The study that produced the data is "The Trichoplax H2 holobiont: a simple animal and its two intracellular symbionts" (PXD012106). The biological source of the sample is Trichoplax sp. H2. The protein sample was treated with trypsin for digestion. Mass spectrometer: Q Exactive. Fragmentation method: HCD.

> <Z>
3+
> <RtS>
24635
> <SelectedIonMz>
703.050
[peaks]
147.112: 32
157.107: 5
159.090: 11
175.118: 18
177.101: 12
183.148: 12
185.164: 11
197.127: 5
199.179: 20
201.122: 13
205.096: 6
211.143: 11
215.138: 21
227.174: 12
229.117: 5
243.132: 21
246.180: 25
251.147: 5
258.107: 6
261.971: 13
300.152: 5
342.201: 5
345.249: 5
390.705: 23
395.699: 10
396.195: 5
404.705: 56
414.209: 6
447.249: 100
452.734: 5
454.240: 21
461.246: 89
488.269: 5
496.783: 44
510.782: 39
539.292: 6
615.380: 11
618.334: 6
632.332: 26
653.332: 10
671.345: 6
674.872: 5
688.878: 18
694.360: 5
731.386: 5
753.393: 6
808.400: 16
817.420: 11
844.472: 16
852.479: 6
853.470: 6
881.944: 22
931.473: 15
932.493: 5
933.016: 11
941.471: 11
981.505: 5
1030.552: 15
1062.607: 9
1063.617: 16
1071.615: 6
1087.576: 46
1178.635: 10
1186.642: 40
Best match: RQEKEHIVGWLEQEVVK
Probability: 0.99
Mods: none; Formula: C94H151N27O28; Monoisotopic mass: 2106.1222 Da; Intensity explained: 58%; Bond coverage: 13 of 16; Order not shown by the fragments: R1-E3, K4-E5
Ion assignments:
- y1, 147.112
- imm(W), 159.090
- int EV-CO, 201.122
- int LE-CO, 215.138
- int EV, 229.117
- int LE, 243.132
- y2, 246.180
- int HI, 251.147
- int QE, 258.107
- y3, 345.249
- b6-H2O++, 395.699
- b3-H2O, 396.195
- b6++, 404.705
- b3, 414.209
- b7-NH3++, 452.734
- b7++, 461.246
- b8++, 510.782
- b9++, 539.292
- b10++, 632.332
- b5-H2O, 653.332
- b5, 671.345
- b11++, 688.878
- y6, 731.386
- b12++, 753.393
- b6, 808.400
- b13++, 817.420
- y7, 844.472
- b14++, 881.944
- b15++, 931.473
- y8, 1030.552
- y9, 1087.576
- y10, 1186.642